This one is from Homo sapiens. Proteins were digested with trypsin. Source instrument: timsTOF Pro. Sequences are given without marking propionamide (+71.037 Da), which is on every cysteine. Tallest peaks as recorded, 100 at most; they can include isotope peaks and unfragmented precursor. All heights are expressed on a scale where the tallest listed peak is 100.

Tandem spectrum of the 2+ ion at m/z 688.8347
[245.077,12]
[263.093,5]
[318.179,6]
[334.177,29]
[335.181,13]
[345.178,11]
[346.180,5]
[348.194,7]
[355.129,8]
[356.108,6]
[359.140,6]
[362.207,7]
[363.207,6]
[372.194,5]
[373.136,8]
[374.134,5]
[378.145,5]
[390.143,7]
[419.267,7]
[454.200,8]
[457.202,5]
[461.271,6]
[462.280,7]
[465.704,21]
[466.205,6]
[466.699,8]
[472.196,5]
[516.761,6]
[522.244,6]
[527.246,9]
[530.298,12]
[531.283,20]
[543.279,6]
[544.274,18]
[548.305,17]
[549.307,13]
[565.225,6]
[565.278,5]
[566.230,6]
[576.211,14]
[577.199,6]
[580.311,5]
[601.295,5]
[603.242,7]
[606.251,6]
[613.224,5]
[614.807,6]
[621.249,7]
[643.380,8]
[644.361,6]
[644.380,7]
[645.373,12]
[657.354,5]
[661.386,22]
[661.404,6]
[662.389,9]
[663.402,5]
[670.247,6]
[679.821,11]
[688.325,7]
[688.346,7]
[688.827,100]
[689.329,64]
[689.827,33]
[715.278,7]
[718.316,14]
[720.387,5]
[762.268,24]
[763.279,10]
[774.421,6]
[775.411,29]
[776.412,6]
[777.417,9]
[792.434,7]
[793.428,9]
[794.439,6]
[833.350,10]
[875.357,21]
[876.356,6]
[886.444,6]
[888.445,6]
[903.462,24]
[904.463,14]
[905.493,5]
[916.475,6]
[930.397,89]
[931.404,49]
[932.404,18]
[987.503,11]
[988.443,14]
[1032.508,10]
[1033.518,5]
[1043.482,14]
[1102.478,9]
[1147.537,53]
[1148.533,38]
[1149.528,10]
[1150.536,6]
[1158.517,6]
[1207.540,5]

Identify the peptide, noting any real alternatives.
VAYLPDCPEGNK (confident)

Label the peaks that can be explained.
318.179: y3; 334.177: b3; 335.181: b3 iso1; 348.194: int AYL; 465.704: y8 2+; 466.205: y8 2+ iso1; 522.244: y9 2+; 527.246: y5-NH3; 544.274: y5; 670.247: int PDCPEG; 679.821: parent-H2O 2+; 688.827: parent 2+; 689.329: parent 2+ iso1; 689.827: parent 2+ iso2; 718.316: y6; 833.350: y7; 930.397: y8; 931.404: y8 iso1; 932.404: y8 iso2; 1043.482: y9